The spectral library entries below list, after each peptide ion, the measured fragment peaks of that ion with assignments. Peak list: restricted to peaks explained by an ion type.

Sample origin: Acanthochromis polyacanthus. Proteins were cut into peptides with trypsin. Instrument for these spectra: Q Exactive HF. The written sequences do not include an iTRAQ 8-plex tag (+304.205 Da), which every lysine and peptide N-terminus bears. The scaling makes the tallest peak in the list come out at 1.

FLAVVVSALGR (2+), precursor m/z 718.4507
* 112.087 0.06 = R-17 immonium
* 158.092 0.11 = y1-17
* 175.119 0.44 = y1
* 215.114 0.12 = y2-17
* 305.210 0.30 = whole tag
* 416.261 0.04 = y4
* 424.283 0.35 = a1
* 452.277 1.00 = b1
* 503.295 0.13 = y5
* 537.368 0.12 = a2
* 565.360 0.34 = b2
* 602.361 0.15 = y6
* 636.401 0.27 = b3
* 701.430 0.25 = y7
* 735.472 0.22 = b4
* 800.498 0.26 = y8
* 834.529 0.10 = b5
* 871.534 0.53 = y9
* 984.626 0.67 = y10
P(correct): 0.99

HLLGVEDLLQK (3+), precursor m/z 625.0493
* 101.071 0.16 = Q immonium
* 102.055 0.11 = E immonium
* 110.072 1.00 = H immonium
* 221.639 0.11 = b1^2+
* 278.181 0.07 = b2^2+
* 305.210 0.46 = whole tag
* 363.234 0.14 = b4^2+
* 414.275 0.07 = a1
* 442.269 0.50 = b1
* 451.316 0.98 = y1
* 534.802 0.36 = b7^2+
* 555.354 0.23 = b2
* 561.363 0.13 = y2-18
* 562.349 0.39 = y2-17
* 579.374 0.21 = y2
* 668.439 0.15 = b3
* 692.458 0.15 = y3
* 725.462 0.12 = b4
* 824.527 0.07 = b5
* 1068.594 0.18 = b7
* 1181.675 0.06 = b8
P(correct): 0.99

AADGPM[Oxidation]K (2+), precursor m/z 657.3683
* 305.211 0.39 = whole tag
* 348.252 0.15 = a1
* 376.247 1.00 = b1
* 419.290 0.04 = a2
* 447.283 0.45 = b2
* 451.316 0.42 = y1
* 562.311 0.90 = b3
* 619.334 0.22 = b4
* 625.367 0.15 = parent-64^2+
* 631.407 0.04 = y3-64
* 688.428 0.59 = y4-64
* 752.426 0.28 = y4
* 803.449 0.11 = y5-64
* 863.423 0.05 = b6
* 874.493 0.18 = y6-64
* 938.496 0.10 = y6
P(correct): 0.99

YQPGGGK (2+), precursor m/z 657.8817
* 305.209 0.27 = whole tag
* 440.276 0.24 = a1
* 451.314 0.25 = y1
* 468.273 0.91 = b1
* 508.338 0.05 = y2
* 565.362 0.04 = y3
* 568.336 0.27 = a2
* 596.331 0.93 = b2
* 622.379 0.11 = y4
* 719.432 1.00 = y5
* 830.464 0.20 = y6-17
P(correct): 0.99